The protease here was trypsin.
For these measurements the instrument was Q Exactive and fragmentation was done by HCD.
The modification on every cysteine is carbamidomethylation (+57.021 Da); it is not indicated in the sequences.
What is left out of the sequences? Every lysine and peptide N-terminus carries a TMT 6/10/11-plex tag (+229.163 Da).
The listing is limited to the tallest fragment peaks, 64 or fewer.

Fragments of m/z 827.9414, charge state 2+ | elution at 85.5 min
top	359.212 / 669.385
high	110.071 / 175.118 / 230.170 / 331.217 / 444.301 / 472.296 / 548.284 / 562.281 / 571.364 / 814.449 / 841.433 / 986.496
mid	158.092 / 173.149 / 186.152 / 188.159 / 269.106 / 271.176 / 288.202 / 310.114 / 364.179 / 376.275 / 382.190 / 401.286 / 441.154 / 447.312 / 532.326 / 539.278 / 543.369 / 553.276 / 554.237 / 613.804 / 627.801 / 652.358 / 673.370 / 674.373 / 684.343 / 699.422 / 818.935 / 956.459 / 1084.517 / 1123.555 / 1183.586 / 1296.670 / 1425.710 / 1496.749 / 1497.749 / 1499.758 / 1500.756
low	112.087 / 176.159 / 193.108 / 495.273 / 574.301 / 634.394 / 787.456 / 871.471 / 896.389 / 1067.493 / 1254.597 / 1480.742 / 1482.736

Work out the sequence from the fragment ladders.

From precursor m/z 827.9414 and charge 2+, the neutral mass comes to 1653.868 Da.

From a start of water plus a proton (19.018), the y ions read from the C-terminal end:
y1 175.118: +156.100 = R
y2 288.202: +113.084 = L/I
y3 401.286: +113.084 = L/I
y4 532.326: +131.040 = M
y5 669.385: +137.059 = H
y7 841.433: +172.048 = possibly D + G
y8 956.459: +115.026 = D
y9 1084.517: +128.058 = Q
y10 1183.586: +99.069 = V
y11 1296.670: +113.084 = L/I
End of the y ladder to MH+: 358.21 = E with the terminal +229.16

b series | from N-terminus | start H+ (1.007):
b1 359.212: +358.205 = E with the terminal +229.16
b2 472.296: +113.084 = L/I
b3 571.364: +99.068 = V
b4 699.422: +128.058 = Q
b5 814.449: +115.027 = D
b6 871.471: +57.022 = G
b7 986.496: +115.025 = D
b8 1123.555: +137.059 = H
b9 1254.597: +131.042 = M
From the last b ion to the whole peptide (MH+, less water): 382.27 = an unresolved gap

It matches EIVQDGDHMIIR, which is 1653.871 Da by calculation. The masses do not tell L from I, so that choice is not read from the ladders.

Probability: 99%
Peak annotations: 175.118 y1, 288.202 y2, 401.286 y3, 532.326 y4, 669.385 y5, 841.433 y7, 956.459 y8, 1084.517 y9, 1183.586 y10, 1296.670 y11, 359.212 b1, 472.296 b2, 571.364 b3, 699.422 b4, 814.449 b5, 871.471 b6, 986.496 b7, 1123.555 b8, 562.281 b8++, 1254.597 b9, 627.801 b9++, 684.343 b10++, 158.092 y1-NH3, 271.176 y2-NH3, 652.358 y5-NH3, 1067.493 y9-NH3, 553.276 b8-H2O++, 331.217 a1, 444.301 a2, 543.369 a3, 818.935 precursor-H2O++, 269.106 int(HM), 310.114 int(GDH), 382.190 int(HMI), 441.154 int(GDHM), 495.273 int(HMII), 110.071 immonium H, 112.087 immonium R-NH3, 230.170 tag ion